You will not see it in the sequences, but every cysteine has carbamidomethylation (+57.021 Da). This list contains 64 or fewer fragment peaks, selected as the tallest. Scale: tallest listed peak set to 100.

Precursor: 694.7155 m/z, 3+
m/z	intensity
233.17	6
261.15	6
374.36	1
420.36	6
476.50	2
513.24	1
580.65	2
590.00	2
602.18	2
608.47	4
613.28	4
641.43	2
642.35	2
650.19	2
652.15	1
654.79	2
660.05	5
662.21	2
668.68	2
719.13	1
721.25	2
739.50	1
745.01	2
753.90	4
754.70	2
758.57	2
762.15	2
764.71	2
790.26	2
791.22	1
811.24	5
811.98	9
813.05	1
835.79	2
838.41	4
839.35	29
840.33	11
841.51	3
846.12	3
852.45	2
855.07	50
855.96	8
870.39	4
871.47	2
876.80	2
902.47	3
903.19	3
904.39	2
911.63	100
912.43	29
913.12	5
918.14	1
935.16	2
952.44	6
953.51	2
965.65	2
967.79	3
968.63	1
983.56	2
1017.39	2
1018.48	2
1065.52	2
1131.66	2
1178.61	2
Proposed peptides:
- FLLSDQSLLLLPEYHQR[Label:13C(6)15N(4)] - high, 99%
Modifications: a heavy SILAC label on R17
Theoretical neutral mass: 2081.1185 Da
Explained intensity: 60%
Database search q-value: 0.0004
Source protein: Superkiller complex protein 2 (SKIC2, Q15477)
Location: 1042-1058
Species: Homo sapiens
Annotation:
613.28 y4+
839.35 y6+
420.36 y6++
952.44 y7+
1065.52 y8+
753.90 y12++
855.07 y14++
911.63 y15++
261.15 b2+
902.47 y15-H2O++
233.17 a2+
840.33 y6+ iso1
953.51 y7+ iso1

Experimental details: Derived from Homo sapiens. Experimental condition: strain: RPE-1; material: cell lysate; extract: GFP nanotrap immunoprecipitation; silac channels: GFP (light), GFP-SNX3 (medium), GFP-SNX12 (heavy). enzyme=trypsin. Setup: LTQ Orbitrap Velos, CID. Fragments were measured at unit resolution, so match them within 0.5 m/z.